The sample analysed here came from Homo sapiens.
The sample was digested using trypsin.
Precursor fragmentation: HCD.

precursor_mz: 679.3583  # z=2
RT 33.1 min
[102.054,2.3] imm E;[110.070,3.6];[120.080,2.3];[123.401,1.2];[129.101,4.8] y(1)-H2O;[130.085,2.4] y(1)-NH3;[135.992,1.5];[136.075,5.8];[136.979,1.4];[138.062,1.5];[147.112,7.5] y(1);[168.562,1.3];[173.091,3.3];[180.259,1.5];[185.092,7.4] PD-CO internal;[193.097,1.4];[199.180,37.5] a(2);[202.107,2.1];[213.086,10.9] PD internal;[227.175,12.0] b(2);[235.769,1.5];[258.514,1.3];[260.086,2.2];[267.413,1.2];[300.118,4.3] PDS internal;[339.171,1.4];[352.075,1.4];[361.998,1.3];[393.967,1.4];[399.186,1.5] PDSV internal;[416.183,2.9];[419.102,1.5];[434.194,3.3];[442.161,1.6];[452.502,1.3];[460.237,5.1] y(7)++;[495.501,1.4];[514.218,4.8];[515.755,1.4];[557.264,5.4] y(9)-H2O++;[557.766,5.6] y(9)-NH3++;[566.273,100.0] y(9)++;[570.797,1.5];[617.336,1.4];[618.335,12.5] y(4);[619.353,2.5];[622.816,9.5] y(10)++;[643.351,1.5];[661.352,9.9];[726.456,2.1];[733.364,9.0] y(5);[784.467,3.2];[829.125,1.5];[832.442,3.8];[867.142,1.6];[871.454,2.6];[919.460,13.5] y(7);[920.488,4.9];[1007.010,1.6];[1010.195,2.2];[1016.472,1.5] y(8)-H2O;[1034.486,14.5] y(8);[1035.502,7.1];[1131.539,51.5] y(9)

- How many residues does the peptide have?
  Length: 11 residues.

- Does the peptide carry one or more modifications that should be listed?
  The answer is no.

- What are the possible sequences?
  ILPDSVDWREK (prob. 99%)